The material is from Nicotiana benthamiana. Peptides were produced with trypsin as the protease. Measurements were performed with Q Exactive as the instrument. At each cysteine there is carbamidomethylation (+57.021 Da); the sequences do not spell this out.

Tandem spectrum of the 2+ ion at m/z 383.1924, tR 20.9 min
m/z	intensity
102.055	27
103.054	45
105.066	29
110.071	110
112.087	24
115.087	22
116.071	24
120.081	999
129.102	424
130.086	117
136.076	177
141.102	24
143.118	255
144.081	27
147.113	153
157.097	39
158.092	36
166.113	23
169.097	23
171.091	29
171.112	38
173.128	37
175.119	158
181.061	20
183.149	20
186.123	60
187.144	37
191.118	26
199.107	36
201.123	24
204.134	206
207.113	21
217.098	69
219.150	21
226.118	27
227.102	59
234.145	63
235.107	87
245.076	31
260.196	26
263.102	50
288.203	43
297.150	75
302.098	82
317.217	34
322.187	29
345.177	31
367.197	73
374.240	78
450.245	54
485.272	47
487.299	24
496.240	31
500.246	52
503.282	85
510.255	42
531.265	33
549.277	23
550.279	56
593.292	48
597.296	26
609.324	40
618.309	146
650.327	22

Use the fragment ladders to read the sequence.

Precursor at m/z 383.1924 and 2+, hence neutral mass 764.370 Da.

y-ion series, C-terminus onward, starting at 19.018 (water plus a proton):
y1 147.113: +128.095 = K
y2 204.134: +57.021 = G
y3 317.217: +113.083 = L/I
y4 374.240: +57.023 = G
y5 503.282: +129.042 = E
y6 618.309: +115.027 = D
Mass difference, last y ion to MH+: 147.07 = F

We match the spectrum to FDEGLGK, calculated mass 764.370 Da. Caveat: nothing in these steps tells L from I.

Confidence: 0.99
Fragment ions:
- 120.081: imm F
- 129.102: y1-H2O
- 143.118: GL-CO internal
- 204.134: y2
- 147.113: y1
- 618.309: y6
- 130.086: y1-NH3
- 235.107: a2
- 503.282: y5
- 302.098: DEG internal
- 374.240: y4
- 186.123: y2-H2O
- 263.102: b2
- 485.272: y5-H2O
- 171.112: GL internal
- 317.217: y3
- 245.076: DE internal
- 102.055: imm E